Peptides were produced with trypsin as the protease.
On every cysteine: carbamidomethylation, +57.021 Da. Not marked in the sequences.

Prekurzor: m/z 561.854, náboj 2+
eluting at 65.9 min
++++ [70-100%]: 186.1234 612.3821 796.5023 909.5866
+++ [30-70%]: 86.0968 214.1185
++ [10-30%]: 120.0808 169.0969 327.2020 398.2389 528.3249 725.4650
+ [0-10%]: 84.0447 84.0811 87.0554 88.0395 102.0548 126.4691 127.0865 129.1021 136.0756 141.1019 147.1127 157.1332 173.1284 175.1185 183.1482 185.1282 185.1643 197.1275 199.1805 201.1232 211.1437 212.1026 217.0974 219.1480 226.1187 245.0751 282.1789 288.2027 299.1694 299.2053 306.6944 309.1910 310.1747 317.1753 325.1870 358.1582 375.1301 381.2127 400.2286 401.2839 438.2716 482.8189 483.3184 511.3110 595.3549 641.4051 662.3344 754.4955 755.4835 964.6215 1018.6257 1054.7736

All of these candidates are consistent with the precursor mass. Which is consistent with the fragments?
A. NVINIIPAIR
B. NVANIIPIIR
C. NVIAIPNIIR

Candidate C, NVIAIPNIIR. b and y ions with a match: 6 for A, 5 for B and 11 for C.

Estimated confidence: 99%
Annotation: y1 at 175.1185; y2 at 288.2027; y3 at 401.2839; y5 at 612.3821; y5^2+ at 306.6944; y6 at 725.4650; y7 at 796.5023; y8 at 909.5866; b2 at 214.1185; b3 at 327.2020; b4 at 398.2389; y5-NH3 at 595.3549; b3-H2O at 309.1910; b3-NH3 at 310.1747; b4-NH3 at 381.2127; a1 at 87.0554; a2 at 186.1234; a3 at 299.2053; IA-CO internal at 157.1332; IP-CO internal at 183.1482; IA internal at 185.1282; IP internal at 211.1437; PN internal at 212.1026; AIP internal at 282.1789; IPN internal at 325.1870; IPNI internal at 438.2716; imm. L/I at 86.0968